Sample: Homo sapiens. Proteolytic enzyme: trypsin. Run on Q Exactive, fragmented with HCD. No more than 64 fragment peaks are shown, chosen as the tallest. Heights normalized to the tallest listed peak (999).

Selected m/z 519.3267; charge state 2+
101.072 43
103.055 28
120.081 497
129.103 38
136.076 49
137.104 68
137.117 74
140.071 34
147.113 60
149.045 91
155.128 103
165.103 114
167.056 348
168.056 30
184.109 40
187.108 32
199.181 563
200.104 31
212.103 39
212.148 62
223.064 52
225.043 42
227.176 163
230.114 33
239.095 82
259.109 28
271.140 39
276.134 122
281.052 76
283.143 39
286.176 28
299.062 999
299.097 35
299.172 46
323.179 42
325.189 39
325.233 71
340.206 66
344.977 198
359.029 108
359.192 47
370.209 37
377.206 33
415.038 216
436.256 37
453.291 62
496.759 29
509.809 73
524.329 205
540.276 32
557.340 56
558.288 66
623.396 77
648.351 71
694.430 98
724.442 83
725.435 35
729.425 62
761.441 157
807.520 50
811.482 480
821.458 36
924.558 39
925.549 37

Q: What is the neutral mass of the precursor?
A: Evaluating 2 × (m/z − 1.00728) gives 1036.639 Da.

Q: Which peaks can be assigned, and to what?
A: 155.128 = y1 | 325.233 = y3 | 453.291 = y4 | 524.329 = y5 | 623.396 = y6 | 724.442 = y7 | 811.482 = y8 | 924.558 = y9 | 227.176 = b2 | 137.117 = y1-H2O | 199.181 = a2 | 271.140 = internal AQA | 299.172 = internal VAQ | 359.192 = internal STVA | 370.209 = internal VAQA | 101.072 = imm Q

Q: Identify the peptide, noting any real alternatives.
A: LLSTVAQAVK(+8.01) (99%)

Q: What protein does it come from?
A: Protein disulfide-isomerase A5 (PDIA5, Q14554), residues 66 to 75.

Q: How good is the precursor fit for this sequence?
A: Calculation gives m/z 519.3259, hence an error of +1.6 ppm.

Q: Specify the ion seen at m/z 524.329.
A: m/z 524.329 represents y5, namely the last 5 residues (AQAVK), charge 1+.